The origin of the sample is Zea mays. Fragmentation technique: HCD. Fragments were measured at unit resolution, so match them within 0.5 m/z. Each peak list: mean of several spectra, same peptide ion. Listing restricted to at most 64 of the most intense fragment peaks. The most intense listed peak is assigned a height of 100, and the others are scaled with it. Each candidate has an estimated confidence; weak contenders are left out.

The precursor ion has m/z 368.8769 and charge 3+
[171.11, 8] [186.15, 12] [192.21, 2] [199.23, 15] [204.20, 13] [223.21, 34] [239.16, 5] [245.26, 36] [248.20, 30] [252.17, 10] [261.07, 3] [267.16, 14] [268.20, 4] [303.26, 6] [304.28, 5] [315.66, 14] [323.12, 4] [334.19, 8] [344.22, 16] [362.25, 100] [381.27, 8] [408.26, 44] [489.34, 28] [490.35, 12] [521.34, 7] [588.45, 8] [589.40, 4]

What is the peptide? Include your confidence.
HLEHLLNTK
Confidence in the match: almost certain, 98%

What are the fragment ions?
248.20	y2
362.25	y3
588.45	y5
315.66	b5 2+
344.22	y3-H2O
223.21	a2
589.40	y5 M+1

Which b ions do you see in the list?
b5.

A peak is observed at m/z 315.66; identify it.
m/z 315.66 is assigned as b5 2+, that is, the first 5 residues (HLEHL), charge 2+.

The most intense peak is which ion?
Identity of m/z 362.25: y3 - the last 3 residues (NTK), charge 1+.

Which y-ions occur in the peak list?
y2, y3 and y5.